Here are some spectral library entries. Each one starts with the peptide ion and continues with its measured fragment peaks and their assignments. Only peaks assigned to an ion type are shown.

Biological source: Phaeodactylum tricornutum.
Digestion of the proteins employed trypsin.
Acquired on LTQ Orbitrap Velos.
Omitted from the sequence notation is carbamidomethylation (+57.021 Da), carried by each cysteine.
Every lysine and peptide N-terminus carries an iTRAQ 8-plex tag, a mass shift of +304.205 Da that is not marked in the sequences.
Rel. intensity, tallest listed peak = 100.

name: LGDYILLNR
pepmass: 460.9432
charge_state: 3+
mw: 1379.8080
data:
  515.330: 100  # y4
  590.342: 96  # b3
  136.076: 68  # Y immonium
  402.246: 51  # y3
  753.405: 48  # b4
  628.414: 29  # y5
  418.294: 21  # b1
  175.119: 16  # y1
  725.410: 16  # a4
  289.162: 14  # y2
  272.135: 14  # y2-17
  866.490: 11  # b5
  305.210: 10  # cleaved tag
  199.181: 9  # int IL-28
  475.316: 8  # b2
  791.476: 6  # y6
  385.219: 6  # y3-17
  227.175: 5  # int IL
  498.303: 5  # y4-17
  963.528: 3  # y8
  258.169: 2  # y4^2
  906.507: 2  # y7
Confidence: 0.99

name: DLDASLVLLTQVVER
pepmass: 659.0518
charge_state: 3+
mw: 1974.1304
data:
  731.403: 100  # y6
  919.501: 82  # b6
  844.487: 77  # y7
  957.573: 73  # y8
  806.417: 68  # b5
  788.406: 65  # b5-18
  1018.569: 56  # b7
  630.356: 35  # y5
  648.347: 30  # b3
  901.491: 24  # b6-18
  502.298: 23  # y4
  175.119: 23  # y1
  1056.641: 23  # y9
  719.382: 21  # b4
  1131.651: 19  # b8
  403.229: 16  # y3
  420.237: 15  # b1
  304.162: 12  # y2
  533.320: 11  # b2
  891.504: 9  # a6
  939.565: 8  # y8-18
  228.134: 7  # int QV
  230.113: 7  # int TQ
  185.164: 7  # int LV-28
  213.160: 6  # int LV
  826.479: 6  # y7-18
  215.139: 6  # int LT
Confidence: 0.99

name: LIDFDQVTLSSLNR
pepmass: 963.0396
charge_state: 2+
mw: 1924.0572
data:
  418.293: 100  # b1
  175.119: 99  # y1
  1017.569: 62  # y9
  1279.661: 45  # y11
  1507.770: 37  # y13
  646.403: 35  # b3
  1394.690: 34  # y12
  531.377: 20  # b2
  790.442: 19  # y7
  390.299: 18  # a1
  908.499: 16  # b5
  158.092: 16  # y1-17
  112.087: 16  # R-17 immonium
  272.135: 14  # y2-17
  1000.550: 12  # y9-17
  1132.586: 12  # y10
  889.504: 11  # y8
  689.394: 11  # y6
  576.310: 11  # y5
  1036.561: 11  # b6
Confidence: 0.99